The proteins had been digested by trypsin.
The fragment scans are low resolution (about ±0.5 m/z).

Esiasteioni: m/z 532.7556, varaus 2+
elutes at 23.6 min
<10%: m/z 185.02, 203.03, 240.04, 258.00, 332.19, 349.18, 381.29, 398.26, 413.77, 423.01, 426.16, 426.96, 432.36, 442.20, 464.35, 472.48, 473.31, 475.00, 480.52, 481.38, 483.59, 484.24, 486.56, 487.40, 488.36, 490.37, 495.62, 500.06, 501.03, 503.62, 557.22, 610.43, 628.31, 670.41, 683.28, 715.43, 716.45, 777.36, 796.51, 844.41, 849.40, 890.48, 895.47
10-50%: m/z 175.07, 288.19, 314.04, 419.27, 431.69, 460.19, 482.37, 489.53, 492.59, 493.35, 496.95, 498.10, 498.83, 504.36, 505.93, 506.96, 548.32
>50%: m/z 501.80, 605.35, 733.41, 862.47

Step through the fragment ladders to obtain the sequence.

The precursor has m/z 532.7556 and charge 2+, which gives a neutral mass of 1063.497 Da.

Starting from water plus a proton (19.018), the y series reads from the C-terminus:
y2 288.19: +269.17 = a gap (could be L/I + R, in either order)
y3 419.27: +131.08 = M
y4 548.32: +129.05 = E
y5 605.35: +57.03 = G
y6 733.41: +128.06 = K/Q
y7 862.47: +129.06 = E
Subtract the last y ion from the whole peptide (MH+): 202.03 = a gap (could be A + M, or D + S, or T + T, in either order)

From the N-terminus, the b series, with one proton (1.007) as its origin:
b2 203.03: +202.02 = a gap (could be A + M, or D + S, or T + T, in either order)
b3 332.19: +129.16 = E
b4 460.19: +128.00 = K/Q
b ion 777.36: +317.17 = a gap (could be M + W, in either order)
b ion 890.48: +113.12 = L/I
What is left from the last b ion to MH+ less water: 156.01 = R

These steps get as far as [202.02]E(K/Q)GEMLR, leaving the gaps open. Mass does not tell L from I, so L stands for either.

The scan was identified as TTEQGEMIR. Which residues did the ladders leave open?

TT accounts for the 202.02 gap (calc. 202.095).
Whole peptide: calculated 1063.497 Da, measured 1063.497.

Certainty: secure, 99%
Fragment matches: 288.19 y2+, 419.27 y3+, 548.32 y4+, 605.35 y5+, 733.41 y6+, 862.47 y7+, 431.69 y7++, 482.37 y8++, 203.03 b2+, 332.19 b3+, 460.19 b4+, 777.36 b7+, 890.48 b8+, 715.43 y6-H2O+, 844.41 y7-H2O+, 185.02 b2-H2O+, 442.20 b4-H2O+, 628.31 b6-H2O+, 175.07 y1+ or a2+